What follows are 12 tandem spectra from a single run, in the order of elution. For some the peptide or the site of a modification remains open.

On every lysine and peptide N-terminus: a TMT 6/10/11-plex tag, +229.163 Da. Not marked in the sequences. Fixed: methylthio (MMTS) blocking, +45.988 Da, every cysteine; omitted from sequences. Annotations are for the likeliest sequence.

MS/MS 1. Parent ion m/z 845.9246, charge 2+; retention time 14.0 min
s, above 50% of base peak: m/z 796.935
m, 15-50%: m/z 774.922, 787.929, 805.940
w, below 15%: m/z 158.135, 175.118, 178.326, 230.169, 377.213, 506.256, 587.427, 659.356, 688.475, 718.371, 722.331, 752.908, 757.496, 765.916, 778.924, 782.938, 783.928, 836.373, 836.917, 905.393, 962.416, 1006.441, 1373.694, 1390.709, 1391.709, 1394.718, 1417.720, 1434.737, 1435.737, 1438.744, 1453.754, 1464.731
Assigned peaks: 175.118: y1, 377.213: y3, 506.256: y4, 722.331: y6, 836.373: y7, 587.427: b1, 688.475: b2, 905.393: y8-H3PO4, 1006.441: y9-H3PO4, 757.496: b3-H3PO4, 659.356: b8-H3PO4²⁺, 796.935: precursor-H3PO4²⁺, 836.917: precursor-H2O²⁺, 230.169: whole tag
Peptide matches:
1. KTS(ph)NSEETTR 0.99
Mods: phosphorylation on S3
Bonds covered: 7 of 9

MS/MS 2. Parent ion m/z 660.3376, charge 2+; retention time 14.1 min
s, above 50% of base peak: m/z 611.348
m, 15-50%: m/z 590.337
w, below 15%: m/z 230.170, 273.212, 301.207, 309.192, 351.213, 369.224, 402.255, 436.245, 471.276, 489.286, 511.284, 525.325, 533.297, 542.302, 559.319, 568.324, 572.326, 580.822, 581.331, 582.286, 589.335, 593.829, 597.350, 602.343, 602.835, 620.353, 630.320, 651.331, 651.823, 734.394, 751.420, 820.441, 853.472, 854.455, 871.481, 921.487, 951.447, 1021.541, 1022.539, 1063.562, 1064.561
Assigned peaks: 369.224: y3, 525.325: y4, 751.420: y6, 301.207: b1, 402.255: b2, 951.447: b6, 351.213: y3-H2O, 734.394: y6-NH3, 820.441: y7-H3PO4, 921.487: y8-H3PO4, 471.276: b3-H3PO4, 568.324: b4-H3PO4, 853.472: b6-H3PO4, 273.212: a1, 611.348: precursor-H3PO4²⁺, 651.331: precursor-H2O²⁺, 651.823: precursor-NH3²⁺, 230.170: whole tag
Peptide matches:
1. ATS(ph)PERPPR 0.99
Mods: phosphorylation on S3
Bonds covered: 5 of 8

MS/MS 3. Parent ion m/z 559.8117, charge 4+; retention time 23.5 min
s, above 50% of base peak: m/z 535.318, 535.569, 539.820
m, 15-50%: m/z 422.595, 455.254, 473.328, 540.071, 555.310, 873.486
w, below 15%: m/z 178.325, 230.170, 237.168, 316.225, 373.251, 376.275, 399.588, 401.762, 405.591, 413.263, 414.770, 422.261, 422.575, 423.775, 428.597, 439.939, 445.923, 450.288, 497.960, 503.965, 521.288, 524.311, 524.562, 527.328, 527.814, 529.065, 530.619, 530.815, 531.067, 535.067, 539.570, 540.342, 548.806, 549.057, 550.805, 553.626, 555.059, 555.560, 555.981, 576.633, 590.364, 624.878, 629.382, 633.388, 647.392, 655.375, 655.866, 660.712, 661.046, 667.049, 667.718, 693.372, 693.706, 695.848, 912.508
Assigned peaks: 376.275: y1, 473.328: y2, 237.168: y2²⁺, 647.392: y4, 873.486: y6, 655.866: y10²⁺, 373.251: b3²⁺, 455.254: b8³⁺, 530.619: b10³⁺, 629.382: y4-H2O, 414.770: b4-H3PO4²⁺, 633.388: b8-H3PO4²⁺, 535.318: precursor-H3PO4⁴⁺, 555.310: precursor-H2O⁴⁺, 555.560: precursor-NH3⁴⁺, 230.170: whole tag, 535.569: precursor-H3PO4⁴⁺+i
Peptide matches:
1. KGTT(ph)PPRSPESSPK 0.60
2. KGTTPPRS(ph)PESSPK 0.30
The site of the modification is ambiguous.

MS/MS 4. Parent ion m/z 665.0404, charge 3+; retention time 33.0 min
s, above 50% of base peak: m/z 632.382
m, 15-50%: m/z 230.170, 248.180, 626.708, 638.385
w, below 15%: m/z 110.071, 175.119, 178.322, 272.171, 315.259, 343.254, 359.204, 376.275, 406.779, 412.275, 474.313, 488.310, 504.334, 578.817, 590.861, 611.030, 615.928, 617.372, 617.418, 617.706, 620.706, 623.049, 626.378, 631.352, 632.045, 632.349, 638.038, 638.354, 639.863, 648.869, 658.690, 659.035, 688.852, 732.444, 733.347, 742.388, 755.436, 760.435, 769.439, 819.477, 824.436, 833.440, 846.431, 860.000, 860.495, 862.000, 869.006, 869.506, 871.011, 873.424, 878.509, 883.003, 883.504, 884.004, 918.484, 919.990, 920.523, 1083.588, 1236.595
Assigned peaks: 376.275: y1, 504.334: y2, 617.418: y3, 732.444: y4, 819.477: y5, 920.523: y6, 1083.588: y7, 688.852: b7²⁺, 755.436: y9-H3PO4²⁺, 406.779: b3-H3PO4²⁺, 488.310: b4-H3PO4²⁺, 578.817: b5-H2O²⁺, 639.863: b7-H3PO4²⁺, 760.435: b9-H3PO4²⁺, 632.382: precursor-H3PO4³⁺, 659.035: precursor-H2O³⁺, 230.170: whole tag
Peptide matches:
1. RKS(ph)YTSDLQK 0.99
Mods: phosphorylation on S3
Bonds covered: 7 of 9

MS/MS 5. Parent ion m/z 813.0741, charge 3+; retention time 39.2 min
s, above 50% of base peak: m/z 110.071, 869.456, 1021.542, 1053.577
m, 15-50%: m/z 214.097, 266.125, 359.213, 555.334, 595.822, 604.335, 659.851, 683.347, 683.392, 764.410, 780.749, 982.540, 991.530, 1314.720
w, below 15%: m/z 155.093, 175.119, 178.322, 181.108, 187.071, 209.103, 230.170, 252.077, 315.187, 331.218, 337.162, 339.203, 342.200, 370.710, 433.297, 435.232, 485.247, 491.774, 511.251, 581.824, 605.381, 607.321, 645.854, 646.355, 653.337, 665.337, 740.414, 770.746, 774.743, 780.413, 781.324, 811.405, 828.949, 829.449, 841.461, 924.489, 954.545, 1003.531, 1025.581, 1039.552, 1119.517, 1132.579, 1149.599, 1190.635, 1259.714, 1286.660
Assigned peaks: 175.119: y1, 781.324: y7, 1119.517: y10, 359.213: b1, 555.334: b3, 683.392: b4, 740.414: b5, 869.456: b6, 982.540: b7, 1053.577: b8, 1190.635: b9, 595.822: b9²⁺, 659.851: b10²⁺, 828.949: b13²⁺, 485.247: y5-H3PO4, 683.347: y7-H3PO4, 811.405: y8-H3PO4, 924.489: y9-H3PO4, 1021.542: y10-H3PO4, 1149.599: y11-H3PO4, 1286.660: y12-H3PO4, 1039.552: b18-H3PO4²⁺, 331.218: a1, 841.461: a6, 954.545: a7, 1025.581: a8, 780.413: precursor-H3PO4³⁺, 181.108: internal AH-CO, 187.071: internal GE, 209.103: internal AH, 266.125: internal HQ, 337.162: internal AHQ, 339.203: internal QPL, 511.251: internal PVQGE, 110.071: immonium H, 230.170: whole tag, 829.449: b13²⁺+i
Peptide matches:
1. EPVQGEIAHQPLQPTGPS(ph)SR 0.55
2. EPVQGEIAHQPLQPTGPSS(ph)R 0.35
3. EPVQGEIAHQPLQPT(ph)GPSSR 0.05
The site of the modification is ambiguous.

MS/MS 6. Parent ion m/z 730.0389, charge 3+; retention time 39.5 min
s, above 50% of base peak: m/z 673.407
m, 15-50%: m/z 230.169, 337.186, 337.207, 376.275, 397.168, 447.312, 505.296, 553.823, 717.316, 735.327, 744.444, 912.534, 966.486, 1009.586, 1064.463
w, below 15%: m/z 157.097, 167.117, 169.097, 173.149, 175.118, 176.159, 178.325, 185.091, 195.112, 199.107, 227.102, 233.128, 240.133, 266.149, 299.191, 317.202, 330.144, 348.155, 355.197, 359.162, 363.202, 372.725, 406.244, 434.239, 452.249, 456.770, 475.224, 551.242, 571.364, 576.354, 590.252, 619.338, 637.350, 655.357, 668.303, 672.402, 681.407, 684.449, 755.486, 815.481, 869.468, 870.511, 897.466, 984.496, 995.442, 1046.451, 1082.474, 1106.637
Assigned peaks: 376.275: y1, 447.312: y2, 576.354: y3, 673.407: y4, 337.207: y4²⁺, 744.444: y5, 372.725: y5²⁺, 815.481: y6, 912.534: y7, 456.770: y7²⁺, 1009.586: y8, 505.296: y8²⁺, 1106.637: y9, 553.823: y9²⁺, 397.168: b1, 551.242: b3, 735.327: b5, 995.442: b7, 1082.474: b8, 637.350: b5-H3PO4, 717.316: b5-H2O, 897.466: b7-H3PO4, 984.496: b8-H3PO4, 1064.463: b8-H2O, 157.097: internal PS-CO, 167.117: internal PP-CO, 169.097: internal PA, 185.091: internal PS, 195.112: internal PP, 199.107: internal PE-CO, 227.102: internal PE, 240.133: internal PAA, 266.149: internal PPA, 330.144: internal SPY-H2O, 337.186: internal PPAA, 348.155: internal SPY, 363.202: internal PPPA, 434.239: internal PPPAA, 230.169: whole tag
Peptide matches:
1. S(ph)PGPSPYSPPPAAPEAK 0.99
Mods: phosphorylation on S1
Bonds covered: 13 of 16

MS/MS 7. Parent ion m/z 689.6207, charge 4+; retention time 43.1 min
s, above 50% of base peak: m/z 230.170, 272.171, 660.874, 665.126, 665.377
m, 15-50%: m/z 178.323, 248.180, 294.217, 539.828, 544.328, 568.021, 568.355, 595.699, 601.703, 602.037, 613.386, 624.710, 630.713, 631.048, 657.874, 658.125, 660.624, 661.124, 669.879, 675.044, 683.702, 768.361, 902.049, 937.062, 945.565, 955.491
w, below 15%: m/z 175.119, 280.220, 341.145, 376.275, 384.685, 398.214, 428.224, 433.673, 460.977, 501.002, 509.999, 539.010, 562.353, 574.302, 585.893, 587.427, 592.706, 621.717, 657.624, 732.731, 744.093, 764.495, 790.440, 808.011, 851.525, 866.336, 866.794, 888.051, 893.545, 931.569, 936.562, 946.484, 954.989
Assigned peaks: 175.119: y1, 272.171: y2, 866.336: y7, 433.673: y7²⁺, 587.427: b1, 294.217: b1²⁺, 585.893: b4²⁺, 460.977: b6³⁺, 764.495: b7²⁺, 509.999: b7³⁺, 808.011: b8²⁺, 539.010: b8³⁺, 851.525: b9²⁺, 568.021: b9³⁺, 902.049: b10²⁺, 601.703: b10³⁺, 945.565: b11²⁺, 630.713: b11³⁺, 744.093: b14³⁺, 428.224: y4-H3PO4, 768.361: y7-H3PO4, 384.685: y7-H3PO4²⁺, 893.545: b10-NH3²⁺, 936.562: b11-H2O²⁺, 937.062: b11-NH3²⁺, 665.126: precursor-H3PO4⁴⁺, 341.145: internal PQD, 230.170: whole tag, 568.355: b9³⁺+i, 602.037: b10³⁺+i, 631.048: b11³⁺+i, 665.377: precursor-H3PO4⁴⁺+i
Peptide matches:
1. KPEKPLFSSTSPQDSS(ph)PR 0.85
2. KPEKPLFSSTSPQDS(ph)SPR 0.15
The site of the modification is ambiguous.
Mods: phosphorylation on S16
Bonds covered: 11 of 17

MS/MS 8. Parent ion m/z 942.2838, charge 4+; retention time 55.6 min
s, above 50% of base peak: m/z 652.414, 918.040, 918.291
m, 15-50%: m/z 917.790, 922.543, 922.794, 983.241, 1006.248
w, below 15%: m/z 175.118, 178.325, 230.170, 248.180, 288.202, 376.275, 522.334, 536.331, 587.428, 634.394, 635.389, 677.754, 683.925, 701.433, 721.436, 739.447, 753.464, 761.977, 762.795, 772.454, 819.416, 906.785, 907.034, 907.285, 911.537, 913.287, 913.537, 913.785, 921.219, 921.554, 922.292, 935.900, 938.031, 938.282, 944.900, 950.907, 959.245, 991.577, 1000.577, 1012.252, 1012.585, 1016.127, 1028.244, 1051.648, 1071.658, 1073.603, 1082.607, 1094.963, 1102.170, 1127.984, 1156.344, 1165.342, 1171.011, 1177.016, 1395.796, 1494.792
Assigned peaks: 175.118: y1, 288.202: y2, 652.414: y6, 819.416: y7, 587.428: b1, 1071.658: b7, 536.331: b7²⁺, 634.394: b9²⁺, 683.925: b10²⁺, 761.977: b11²⁺, 1016.127: b17²⁺, 677.754: b17³⁺, 1051.648: b18²⁺, 701.433: b18³⁺, 1102.170: b19²⁺, 921.219: b24³⁺, 944.900: b25³⁺, 983.241: b26³⁺, 635.389: y6-NH3, 721.436: y7-H3PO4, 1073.603: y22-H3PO4²⁺, 753.464: b11-NH3²⁺, 917.790: precursor-H3PO4⁴⁺, 938.031: precursor-NH3⁴⁺, 230.170: whole tag, 918.040: precursor-H3PO4⁴⁺+i, 918.291: precursor-H3PO4⁴⁺+2i, 921.554: b24³⁺+i, 938.282: precursor-NH3⁴⁺+i
Peptide matches:
1. KTTGGPAPVVRPAIAGVATTTSLRADS(ph)PPAVIR 0.70
2. KTTGGPAPVVRPAIAGVATTTS(ph)LRADSPPAVIR 0.10
The site of the modification is ambiguous.

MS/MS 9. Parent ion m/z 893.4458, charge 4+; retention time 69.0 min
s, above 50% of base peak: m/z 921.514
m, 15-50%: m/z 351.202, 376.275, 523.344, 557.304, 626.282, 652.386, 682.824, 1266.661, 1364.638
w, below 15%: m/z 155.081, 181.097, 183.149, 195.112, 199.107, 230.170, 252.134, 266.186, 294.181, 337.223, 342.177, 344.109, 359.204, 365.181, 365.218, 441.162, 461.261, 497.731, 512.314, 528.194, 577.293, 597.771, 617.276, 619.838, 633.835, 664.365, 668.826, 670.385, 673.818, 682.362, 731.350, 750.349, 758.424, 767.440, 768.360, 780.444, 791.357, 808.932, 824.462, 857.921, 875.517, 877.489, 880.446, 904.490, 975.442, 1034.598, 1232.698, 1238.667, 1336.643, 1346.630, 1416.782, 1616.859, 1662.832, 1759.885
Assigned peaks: 359.204: y3, 557.304: y5, 670.385: y6, 767.440: y7, 824.462: y8, 921.514: y9, 461.261: y9²⁺, 1034.598: y10, 1232.698: y12, 1416.782: y14, 1662.832: y16, 1759.885: y17, 880.446: y17²⁺, 768.360: b5, 497.731: b7²⁺, 597.771: b9²⁺, 626.282: b10²⁺, 1364.638: b11, 682.824: b11²⁺, 731.350: b12²⁺, 857.921: b15²⁺, 342.177: y3-NH3, 904.490: y9-NH3, 512.314: b3-H3PO4, 750.349: b5-H2O, 577.293: b10-H3PO4²⁺, 617.276: b10-H2O²⁺, 1266.661: b11-H3PO4, 1346.630: b11-H2O, 633.835: b11-H3PO4²⁺, 673.818: b11-H2O²⁺, 682.362: b12-H3PO4²⁺, 1616.859: b15-H3PO4, 808.932: b15-H3PO4²⁺, 1336.643: a11, 155.081: internal GP, 181.097: internal TP-H2O, 195.112: internal PP, 199.107: internal TP, 252.134: internal GPP, 294.181: internal PPV, 344.109: internal PPC, 351.202: internal PPVG, 365.218: internal GLPP, 441.162: internal PPPC, 528.194: internal PPCPS, 230.170: whole tag
Peptide matches:
1. RGS(ph)GTPEAEGLPPVGPPPCPSPTLPGPLPTPSR 0.65
2. RGSGT(ph)PEAEGLPPVGPPPCPSPTLPGPLPTPSR 0.35
The site of the modification is ambiguous.

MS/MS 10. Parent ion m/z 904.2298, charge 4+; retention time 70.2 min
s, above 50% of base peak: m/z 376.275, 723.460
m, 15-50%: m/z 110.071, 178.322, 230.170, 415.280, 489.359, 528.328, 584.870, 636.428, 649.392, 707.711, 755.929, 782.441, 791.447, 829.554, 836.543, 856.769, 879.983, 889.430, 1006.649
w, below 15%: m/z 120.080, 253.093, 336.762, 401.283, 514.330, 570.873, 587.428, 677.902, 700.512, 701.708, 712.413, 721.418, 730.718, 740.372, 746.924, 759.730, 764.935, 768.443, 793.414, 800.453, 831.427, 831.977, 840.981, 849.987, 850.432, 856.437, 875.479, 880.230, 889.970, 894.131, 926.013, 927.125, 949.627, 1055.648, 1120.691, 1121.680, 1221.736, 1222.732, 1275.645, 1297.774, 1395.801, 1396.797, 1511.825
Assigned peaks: 376.275: y1, 489.359: y2, 636.428: y3, 723.460: y4, 836.543: y5, 949.627: y6, 1006.649: y7, 1120.691: y8, 1221.736: y9, 1395.801: y11, 587.428: b1, 700.512: b2, 829.554: b3, 415.280: b3²⁺, 1055.648: b5, 528.328: b5²⁺, 584.870: b6²⁺, 1297.774: b7, 649.392: b7²⁺, 677.902: b8²⁺, 721.418: b9²⁺, 764.935: b10²⁺, 800.453: b11²⁺, 849.987: b12²⁺, 740.372: b16³⁺, 712.413: b9-H2O²⁺, 1511.825: b10-NH3, 791.447: b11-H2O²⁺, 840.981: b12-H2O²⁺, 253.093: internal HD, 110.071: immonium H, 120.080: immonium F, 230.170: whole tag, 1222.732: y9+i, 1396.797: y11+i
Peptide matches:
1. KIEPELEGSSAVTS(ph)HDSSTNGLISFIK 0.35
2. KIEPELEGSS(ph)AVTSHDSSTNGLISFIK 0.25
3. KIEPELEGS(ph)SAVTSHDSSTNGLISFIK 0.20
4. KIEPELEGSSAVT(ph)SHDSSTNGLISFIK 0.10
The site of the modification is ambiguous.

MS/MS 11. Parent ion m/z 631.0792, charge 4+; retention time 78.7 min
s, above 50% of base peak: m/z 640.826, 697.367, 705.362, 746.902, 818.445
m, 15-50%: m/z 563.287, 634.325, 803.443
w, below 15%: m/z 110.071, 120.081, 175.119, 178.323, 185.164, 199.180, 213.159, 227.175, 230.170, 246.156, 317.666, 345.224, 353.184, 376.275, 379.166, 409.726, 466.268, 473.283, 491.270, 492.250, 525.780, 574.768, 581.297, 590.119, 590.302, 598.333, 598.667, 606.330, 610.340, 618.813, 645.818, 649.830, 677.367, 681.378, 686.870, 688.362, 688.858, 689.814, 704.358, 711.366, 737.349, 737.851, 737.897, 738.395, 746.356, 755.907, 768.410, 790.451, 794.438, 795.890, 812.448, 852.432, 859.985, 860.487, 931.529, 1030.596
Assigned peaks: 175.119: y1, 246.156: y2, 345.224: y3, 473.283: y4, 610.340: y5, 681.378: y6, 768.410: y7, 491.270: y9²⁺, 574.768: y10²⁺, 689.814: y12²⁺, 746.356: y13²⁺, 795.890: y14²⁺, 852.432: y15²⁺, 379.166: b1, 492.250: b2, 563.287: b3, 634.325: b4, 705.362: b5, 818.445: b6, 931.529: b7, 1030.596: b8, 525.780: y10-H3PO4²⁺, 590.302: y11-H3PO4²⁺, 640.826: y12-H3PO4²⁺, 697.367: y13-H3PO4²⁺, 737.349: y13-H2O²⁺, 746.902: y14-H3PO4²⁺, 803.443: y15-H3PO4²⁺, 859.985: y16-H3PO4²⁺, 606.330: a4, 677.367: a5, 790.451: a6, 185.164: internal IV-CO, 199.180: internal LI-CO, 213.159: internal IV, 227.175: internal LI, 110.071: immonium H, 230.170: whole tag, 737.851: y13-H2O²⁺+i, 860.487: y16-H3PO4²⁺+i
Peptide matches:
1. CLAAALIVLTES(ph)GRSAHQVAR 0.98
Mods: phosphorylation on S12
Bonds covered: 18 of 20

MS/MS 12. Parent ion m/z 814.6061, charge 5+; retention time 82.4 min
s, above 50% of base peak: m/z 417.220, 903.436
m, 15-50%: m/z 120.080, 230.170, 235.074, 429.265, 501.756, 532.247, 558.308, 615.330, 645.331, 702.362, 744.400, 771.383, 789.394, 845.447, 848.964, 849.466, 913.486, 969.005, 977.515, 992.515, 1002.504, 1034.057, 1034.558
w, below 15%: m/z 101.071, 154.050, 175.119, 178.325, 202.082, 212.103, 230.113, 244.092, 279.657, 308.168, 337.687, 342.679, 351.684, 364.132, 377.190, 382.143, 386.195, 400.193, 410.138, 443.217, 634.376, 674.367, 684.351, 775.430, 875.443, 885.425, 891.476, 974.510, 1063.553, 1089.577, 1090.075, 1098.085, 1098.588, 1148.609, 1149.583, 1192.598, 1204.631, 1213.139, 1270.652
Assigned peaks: 175.119: y1, 417.220: y3, 532.247: y4, 645.331: y5, 744.400: y6, 845.447: y7, 992.515: y8, 1063.553: y9, 1192.598: y10, 775.430: y11²⁺, 848.964: y12²⁺, 913.486: y13²⁺, 977.515: y14²⁺, 1034.057: y15²⁺, 1098.085: y16²⁺, 1148.609: y17²⁺, 429.265: b3, 558.308: b4, 615.330: b5, 702.362: b6, 789.394: b7, 903.436: b8, 1002.504: b9, 1149.583: b10, 400.193: y3-NH3, 974.510: y8-H2O, 969.005: y14-NH3²⁺, 1089.577: y16-NH3²⁺, 684.351: b6-H2O, 771.383: b7-H2O, 885.425: b8-H2O, 674.367: a6, 875.443: a8, 202.082: internal SN, 212.103: internal QT-H2O, 230.113: internal QT, 235.074: internal SM(ox), 244.092: internal DQ, 364.132: internal FSM(ox)-H2O, 382.143: internal FSM(ox), 410.138: internal M(ox)FD, 634.376: internal EFK, 101.071: immonium Q, 120.080: immonium F, 230.170: whole tag, 849.466: y12²⁺+i, 1034.558: y15²⁺+i, 1090.075: y16-NH3²⁺+i, 1098.588: y16²⁺+i
Peptide matches:
1. AGAEGSSNVFSM(ox)FDQTQIQEFKEAFTVIDQNR 0.99
Mods: oxidation on M12
Bonds covered: 24 of 31

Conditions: This sample is of Mus musculus origin. Recorded for this sample: strain: C57BL/6J; material: quadriceps muscle; extract: TiO2 phosphopeptide enrichment (acetyl-lysine flow-through); sex: female; mixed groups: young, aged, aged + Corylin, pooled reference. Digestion: trypsin. MS used: Orbitrap Fusion Lumos.